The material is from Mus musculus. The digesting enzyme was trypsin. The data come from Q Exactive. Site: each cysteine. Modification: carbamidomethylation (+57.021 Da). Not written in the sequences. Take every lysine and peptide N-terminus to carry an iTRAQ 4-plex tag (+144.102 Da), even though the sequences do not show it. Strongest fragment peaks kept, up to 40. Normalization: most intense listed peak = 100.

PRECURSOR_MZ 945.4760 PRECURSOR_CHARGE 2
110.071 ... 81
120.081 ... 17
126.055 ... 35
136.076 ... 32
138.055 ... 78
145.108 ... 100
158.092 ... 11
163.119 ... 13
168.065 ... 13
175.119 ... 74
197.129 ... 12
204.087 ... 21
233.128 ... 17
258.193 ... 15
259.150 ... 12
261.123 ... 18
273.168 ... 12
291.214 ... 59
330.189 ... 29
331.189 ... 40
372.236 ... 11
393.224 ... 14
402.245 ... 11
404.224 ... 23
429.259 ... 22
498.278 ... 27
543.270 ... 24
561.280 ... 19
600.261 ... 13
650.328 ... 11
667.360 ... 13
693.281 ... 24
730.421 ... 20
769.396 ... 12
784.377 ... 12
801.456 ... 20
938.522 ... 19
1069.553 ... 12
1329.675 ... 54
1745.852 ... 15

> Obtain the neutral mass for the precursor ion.
1888.937 Da, i.e. (m/z − 1.00728) × 2.

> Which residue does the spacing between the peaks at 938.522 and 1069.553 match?
Peak-to-peak difference 131.031; matches methionine (M), residue mass 131.040.

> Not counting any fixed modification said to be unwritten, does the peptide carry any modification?
No, nothing to report.

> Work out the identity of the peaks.
intact tag at 145.108, imm(H) at 110.071, y1 at 175.119, y13 at 1329.675, b1 at 331.189, imm(Y) at 136.076, b3-H2O at 543.270, y4 at 404.224, y8 at 730.421, y9 at 801.456, b3 at 561.280, y10 at 938.522, internal PY at 261.123, internal PY-CO at 233.128, internal HALA at 393.224, internal PYMHA at 600.261, y11 at 1069.553, y1-NH3 at 158.092

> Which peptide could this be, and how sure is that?
  WETPYMHALAAAAASR, probability 99%

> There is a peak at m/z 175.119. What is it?
m/z 175.119 is identified as y1, representing the last residue (R), charge 1+.

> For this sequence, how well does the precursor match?
By calculation the m/z is 945.4761, which means an error of -0.1 ppm.